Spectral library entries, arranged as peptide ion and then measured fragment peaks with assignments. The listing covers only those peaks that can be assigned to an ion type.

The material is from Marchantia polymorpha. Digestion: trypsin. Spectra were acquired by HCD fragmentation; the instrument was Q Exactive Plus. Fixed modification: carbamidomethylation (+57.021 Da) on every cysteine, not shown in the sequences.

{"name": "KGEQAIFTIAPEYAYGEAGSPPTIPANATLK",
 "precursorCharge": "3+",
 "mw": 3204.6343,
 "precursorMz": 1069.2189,
 "mz_array": [120.081,129.101,130.085,136.075,147.112,187.069,199.106,221.090,227.101,258.106,260.194,278.150,296.159,298.138,350.133,361.243,390.164,409.242,421.169,432.279,461.199,513.301,514.258,530.292,546.324,552.823,561.827,605.345,624.265,627.343,643.341,681.285,714.411,724.873,751.389,760.391,762.406,774.413,827.494,841.921,857.443,870.439,875.453,928.542,934.954,970.535,971.525,988.542,1025.597,1033.486,1041.566,1059.579,1104.633,1122.647,1209.680,1248.680,1266.700,1285.675,1337.736,1448.738,1466.767,1519.777,1523.806,1682.830,1739.857,2065.961,2083.988],
 "intensity_array": [3,3,2,10,4,2,2,2,6,2,2,4,3,3,5,3,7,6,4,2,8,6,2,3,2,2,100,2,2,11,4,2,56,6,3,8,2,8,5,2,2,3,5,3,2,6,2,24,14,2,3,38,3,87,10,3,21,6,8,4,2,10,5,4,2,2,7],
 "ann": ["imm F","y1-H2O+","y1-NH3+","imm Y","y1+","int GE","int PT","int YG","int PE","int EQ","y2+","int PPT-H2O","int PPT","b3-NH3+","int YGE","y3+","int PEY","int PPTI","int AYGE","y4+","int APEY","y10++","b5+","b10++","y5+","y11-H2O++","y11++","y12++","int PEYAY","b6+","b12++","int PEYAYG","y7+","b13++","b14-H2O++","b14++","y16++","b7+","y8+","b15++","b8-H2O+","b16++","b8+","y9+","b17++","b9-H2O+","b9-NH3+","b9+","y10+","b20-H2O++","b10-H2O+","b10+","y11-H2O+","y11+","y12+","y13-H2O+","y13+","b12+","y14+","b13+","y15+","b14+","y16+","b15+","b16+","b20-H2O+","b20+"]}
ID confidence: firm, 99%

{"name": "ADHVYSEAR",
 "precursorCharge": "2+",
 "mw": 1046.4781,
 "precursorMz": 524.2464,
 "mz_array": [110.071,112.087,158.092,159.076,175.119,187.071,209.139,225.098,229.130,237.134,246.156,253.093,288.116,296.135,306.119,324.130,352.160,358.171,375.198,395.203,405.187,423.198,431.214,445.204,462.230,479.722,488.727,515.240,558.266,568.248,586.258,607.279,608.271,625.293,724.361,784.324,802.330,861.418],
 "intensity_array": [46,4,4,3,17,2,15,2,3,16,38,9,1,5,23,72,3,1,3,9,5,18,51,1,20,2,11,15,1,1,3,2,3,100,59,1,2,5],
 "ann": ["imm H","imm R-NH3","y1-NH3+","a2+","y1+","b2+","int HV-CO","int DH-CO","y2-NH3+","int HV","y2+","int DH","int SEA","a3+","b3-H2O+","b3+","int DHV","y3-NH3+","y3+","a4+","b4-H2O+","b4+","y7++","y4-NH3+","y4+","y8-H2O++","y8++","p-H2O++","a5+","b5-H2O+","b5+","y5-H2O+","y5-NH3+","y5+","y6+","b7-H2O+","b7+","y7+"]}
ID confidence: firm, 99%

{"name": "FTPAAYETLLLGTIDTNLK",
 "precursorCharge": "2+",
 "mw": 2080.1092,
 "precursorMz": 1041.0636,
 "mz_array": [120.081,129.102,130.086,136.076,141.102,147.112,169.097,221.128,235.107,240.134,249.123,260.197,270.144,328.163,341.181,346.175,374.239,389.216,399.201,403.197,417.213,460.253,470.237,475.286,488.249,532.239,590.313,623.318,633.291,651.307,703.400,762.338,780.362,804.444,843.458,844.445,861.465,881.398,907.996,917.002,974.549,994.489,1070.609,1087.634,1089.569,1107.569,1200.717,1301.767,1430.807,1593.871,1664.916,1832.991],
 "intensity_array": [7,4,3,7,9,7,27,12,4,36,8,5,3,4,5,3,9,2,2,13,6,3,11,20,12,23,18,2,15,6,8,4,5,18,6,3,100,4,12,17,53,7,2,44,5,6,17,25,23,21,9,4],
 "ann": ["imm F","y1-H2O+","y1-NH3+","imm Y","int PA-CO","y1+","int PA","a2+","int AY","int PAA","b2+","y2+","int TPA","b3-H2O+","int TPAA","b3+","y3+","a4+","b4-H2O+","int PAAY","b4+","a5+","b5-H2O+","y4+","b5+","int PAAYE","y5+","a6+","int PAAYET","b6+","y6+","b7-H2O+","b7+","y7+","y8-H2O+","y8-NH3+","y8+","b8+","y17-H2O++","y17++","y9+","b9+","y10-NH3+","y10+","b10-H2O+","b10+","y11+","y12+","y13+","y14+","y15+","y17+"]}
ID confidence: firm, 99%

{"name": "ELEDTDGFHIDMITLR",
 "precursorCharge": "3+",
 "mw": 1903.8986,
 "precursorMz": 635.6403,
 "mz_array": [102.055,104.053,110.071,120.081,175.118,189.086,199.070,215.138,217.081,223.154,225.123,227.065,243.133,245.076,251.150,274.102,288.201,342.155,354.163,389.129,389.249,457.182,499.775,502.334,573.308,601.819,633.372,650.325,650.823,659.333,700.850,709.856,748.399,758.364,767.369,822.886,831.891,861.484,888.427,998.543],
 "intensity_array": [60,4,28,10,22,11,10,100,15,4,37,10,21,14,5,5,4,10,8,3,23,5,56,13,11,55,27,3,5,39,8,59,60,24,69,39,67,51,6,39],
 "ann": ["a1+","imm M","imm H","imm F","y1+","int DT-CO","int DT-H2O","a2+","int DT","int HI-CO","b2-H2O+","int ED-H2O","b2+","int ED","int HI","int TDG","y2+","int GFH","b3-H2O+","int DTDG","y3+","int DGFH","y8++","y4+","y9++","y10++","y5+","y11-H2O++","y11-NH3++","y11++","y12-H2O++","y12++","y6+","y13-H2O++","y13++","y14-H2O++","y14++","y7+","y15++","y8+"]}
ID confidence: firm, 99%